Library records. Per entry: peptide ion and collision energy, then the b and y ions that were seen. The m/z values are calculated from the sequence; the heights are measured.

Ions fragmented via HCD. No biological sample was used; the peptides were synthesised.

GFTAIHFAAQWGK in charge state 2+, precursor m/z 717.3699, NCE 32
147.113(49) (y1)
204.134(47) (y2)
205.097(29) (b2)
306.145(41) (b3)
377.182(38) (b4)
390.214(53) (y3)
472.741(52) (y8 2+)
529.283(8) (y9 2+)
589.309(12) (y5)
615.325(15) (y11 2+)
627.325(14) (b6)
660.346(49) (y6)
774.393(14) (b7)
807.415(69) (y7)
916.468(40) (b9)
944.474(100) (y8)
1057.558(41) (y9)
1128.595(11) (y10)

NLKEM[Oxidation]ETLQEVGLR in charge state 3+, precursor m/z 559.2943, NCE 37
175.119(38) (y1)
222.650(2) (y4 2+)
228.134(15) (b2)
288.203(6) (y2)
316.657(2) (b5 2+)
345.224(57) (y3)
356.229(4) (b3)
431.702(7) (b7 2+)
444.293(75) (y4)
485.272(10) (b4)
573.336(81) (y5)
632.307(8) (b5)
701.394(100) (y6)
724.874(2) (y12 2+)
761.350(10) (b6)
814.478(27) (y7)
862.398(9) (b7)
915.526(5) (y8)
975.482(2) (b8)
1044.568(2) (y9)

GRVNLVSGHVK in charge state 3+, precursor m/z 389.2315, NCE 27
147.113(2) (y1)
214.130(3) (b2)
246.181(4) (y2)
264.150(8) (y5 2+)
270.666(7) (b5 2+)
313.198(1) (b3)
313.685(3) (y6 2+)
363.716(1) (b7 2+)
383.240(8) (y3)
427.241(47) (b4)
440.262(9) (y4)
460.757(1) (b9 2+)
527.294(100) (y5)
540.325(89) (b5)
626.362(12) (y6)
639.394(3) (b6)

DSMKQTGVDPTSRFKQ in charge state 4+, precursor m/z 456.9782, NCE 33
147.076(37) (y1)
203.066(13) (b2)
275.171(4) (y2)
288.496(6) (y7 3+)
295.634(1) (b5 2+)
326.838(1) (y8 3+)
383.714(6) (y6 2+)
422.240(1) (y3)
432.240(100) (y7 2+)
462.202(2) (b4)
489.754(27) (y8 2+)
497.935(3) (y13 3+)
539.288(4) (y9 2+)
541.615(1) (y14 3+)
567.799(5) (y10 2+)
578.341(1) (y4)
590.260(4) (b5)
618.323(3) (y11 2+)
665.373(10) (y5)
682.352(2) (y12 2+)
748.329(4) (b7)
766.421(11) (y6)
863.473(12) (y7)
978.500(3) (y8)

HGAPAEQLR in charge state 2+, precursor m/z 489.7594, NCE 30
175.119(11) (y1)
195.088(58) (b2)
266.125(47) (b3)
282.132(1) (b6 2+)
288.203(1) (y2)
357.201(6) (y6 2+)
392.719(1) (y7 2+)
416.262(7) (y3)
434.215(3) (b5)
545.304(2) (y4)
563.257(4) (b6)
616.341(5) (y5)
691.316(4) (b7)
713.394(100) (y6)
784.431(40) (y7)
804.400(3) (b8)
841.453(87) (y8)

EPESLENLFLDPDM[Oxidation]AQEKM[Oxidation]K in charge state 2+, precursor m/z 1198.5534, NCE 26
685.304(8) (b6)
799.347(8) (b7)
897.417(15) (y7)
912.431(15) (b8)
1020.984(8) (y17 2+)
1059.499(15) (b9)
1109.497(100) (y9)
1134.032(8) (y19 2+)
1172.583(12) (b10)
1224.524(19) (y10)
1287.610(38) (b11)
1337.608(12) (y11)
1484.676(8) (y12)

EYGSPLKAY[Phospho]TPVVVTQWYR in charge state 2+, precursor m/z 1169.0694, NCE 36
175.119(20) (y1)
293.113(4) (b2)
338.182(11) (y2)
524.262(14) (y3)
652.320(6) (y4)
753.368(30) (y5)
845.921(25) (y13 2+)
846.436(5) (b8)
852.436(37) (y6)
950.990(19) (y15 2+)
951.505(43) (y7)
1147.626(100) (y9)
1248.674(45) (y10)
1491.703(31) (y11)
1562.740(45) (y12)
1690.835(5) (y13)